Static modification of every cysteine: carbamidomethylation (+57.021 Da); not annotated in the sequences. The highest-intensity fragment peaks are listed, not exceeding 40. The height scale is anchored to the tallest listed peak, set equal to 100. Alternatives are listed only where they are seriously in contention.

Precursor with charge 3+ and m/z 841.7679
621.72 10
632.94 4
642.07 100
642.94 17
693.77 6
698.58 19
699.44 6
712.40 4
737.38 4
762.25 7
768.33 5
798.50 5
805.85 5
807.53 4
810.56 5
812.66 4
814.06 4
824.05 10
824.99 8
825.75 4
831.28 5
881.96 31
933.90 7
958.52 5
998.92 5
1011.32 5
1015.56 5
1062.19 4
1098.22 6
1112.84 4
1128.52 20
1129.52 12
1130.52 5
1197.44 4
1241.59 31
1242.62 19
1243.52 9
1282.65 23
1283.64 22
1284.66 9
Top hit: GIETGAEDLEILPN[Deamidated]GLTFFSTGLK (favoured)
Annotation: 1282.65 is y12; 642.07 is y12^2; 698.58 is y13^2; 1062.19 is y20^2; 1112.84 is y21^2; 1015.56 is b10; 1128.52 is b11; 1241.59 is b12; 621.72 is b12^2; 1129.52 is b11 isotope; 1242.62 is b12 isotope; 1283.64 is y12 isotope

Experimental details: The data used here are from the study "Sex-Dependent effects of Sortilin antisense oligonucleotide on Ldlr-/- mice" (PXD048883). Taxon: Mus musculus. Proteins were subjected to digestion with trypsin. Run on Orbitrap Fusion Lumos, fragmented with CID. Fragments were measured at unit resolution, so match them within 0.5 m/z.